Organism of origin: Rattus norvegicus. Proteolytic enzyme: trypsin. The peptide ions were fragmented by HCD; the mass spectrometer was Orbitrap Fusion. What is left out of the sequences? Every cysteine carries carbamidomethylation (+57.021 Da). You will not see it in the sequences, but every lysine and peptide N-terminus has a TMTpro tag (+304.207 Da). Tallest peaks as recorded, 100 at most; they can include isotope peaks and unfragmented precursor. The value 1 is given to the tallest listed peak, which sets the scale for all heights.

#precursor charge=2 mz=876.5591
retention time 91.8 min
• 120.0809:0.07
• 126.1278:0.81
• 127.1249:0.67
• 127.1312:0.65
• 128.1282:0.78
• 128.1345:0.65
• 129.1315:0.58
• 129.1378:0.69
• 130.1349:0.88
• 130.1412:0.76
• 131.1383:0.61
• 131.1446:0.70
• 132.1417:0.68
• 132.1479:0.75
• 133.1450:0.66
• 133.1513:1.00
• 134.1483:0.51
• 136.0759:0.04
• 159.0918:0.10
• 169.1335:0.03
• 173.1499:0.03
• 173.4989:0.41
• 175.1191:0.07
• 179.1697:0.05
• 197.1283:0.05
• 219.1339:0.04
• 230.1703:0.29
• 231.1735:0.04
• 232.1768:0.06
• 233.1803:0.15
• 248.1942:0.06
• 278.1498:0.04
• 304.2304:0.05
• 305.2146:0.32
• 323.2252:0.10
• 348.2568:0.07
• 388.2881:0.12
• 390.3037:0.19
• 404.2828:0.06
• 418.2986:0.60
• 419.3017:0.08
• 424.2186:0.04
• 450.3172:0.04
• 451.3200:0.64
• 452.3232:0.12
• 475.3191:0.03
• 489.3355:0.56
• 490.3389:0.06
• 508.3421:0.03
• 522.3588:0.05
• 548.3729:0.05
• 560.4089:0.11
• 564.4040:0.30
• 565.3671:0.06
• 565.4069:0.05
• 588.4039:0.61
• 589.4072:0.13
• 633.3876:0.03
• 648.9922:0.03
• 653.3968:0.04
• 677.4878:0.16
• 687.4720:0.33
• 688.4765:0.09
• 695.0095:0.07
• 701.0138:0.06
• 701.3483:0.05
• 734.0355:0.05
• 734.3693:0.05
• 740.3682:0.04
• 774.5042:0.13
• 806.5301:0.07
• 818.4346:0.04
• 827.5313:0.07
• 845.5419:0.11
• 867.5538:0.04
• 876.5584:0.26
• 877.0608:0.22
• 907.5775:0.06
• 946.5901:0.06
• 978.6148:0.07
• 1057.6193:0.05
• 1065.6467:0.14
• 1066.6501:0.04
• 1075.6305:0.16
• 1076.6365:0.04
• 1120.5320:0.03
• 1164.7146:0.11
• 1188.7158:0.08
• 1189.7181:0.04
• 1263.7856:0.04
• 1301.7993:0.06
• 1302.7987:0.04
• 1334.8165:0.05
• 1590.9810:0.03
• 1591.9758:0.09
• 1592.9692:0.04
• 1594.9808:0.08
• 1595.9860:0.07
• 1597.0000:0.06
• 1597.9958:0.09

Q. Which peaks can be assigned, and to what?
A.
133.1513 → tag reporter
130.1349 → tag reporter
126.1278 → tag reporter
128.1282 → tag reporter
130.1412 → tag reporter
132.1479 → tag reporter
131.1446 → tag reporter
129.1378 → tag reporter
132.1417 → tag reporter
127.1249 → tag reporter
133.1450 → tag reporter
127.1312 → tag reporter
128.1345 → tag reporter
451.3200 → y1
131.1383 → tag reporter
588.4039 → b3
418.2986 → b1
129.1315 → tag reporter
489.3355 → b2
134.1483 → tag reporter
687.4720 → b4
305.2146 → whole tag
564.4040 → y2
876.5584 → precursor++
877.0608 → precursor++ isotope
390.3037 → a1
1075.6305 → b8
677.4878 → y3
1065.6467 → y7
774.5042 → b5
589.4072 → b3 isotope
452.3232 → y1 isotope
845.5419 → b6
1164.7146 → y8
560.4089 → a3
688.4765 → b4 isotope
1188.7158 → b9
419.3017 → b1 isotope
827.5313 → b6-H2O
978.6148 → y6
806.5301 → y4
907.5775 → y5
1301.7993 → b10
490.3389 → b2 isotope
946.5901 → b7
565.4069 → y2 isotope
1334.8165 → y10
1057.6193 → b8-H2O
1263.7856 → y9
1066.6501 → y7 isotope
1189.7181 → b9 isotope
1302.7987 → b10 isotope
1076.6365 → b8 isotope
867.5538 → precursor-H2O++

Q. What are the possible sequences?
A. LAVVSATEILK, firm, 99%

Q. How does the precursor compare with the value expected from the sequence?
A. Against the calculated m/z of 876.5600, the error is -1.0 ppm.

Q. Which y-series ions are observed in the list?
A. y1, y2, y3, y4, y5, y6, y7, y8, y9 and y10.

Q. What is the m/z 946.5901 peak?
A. The ion b7 gives the peak at m/z 946.5901; it corresponds to the first 7 residues (LAVVSAT), charge 1+.

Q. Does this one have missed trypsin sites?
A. Missed sites: 0.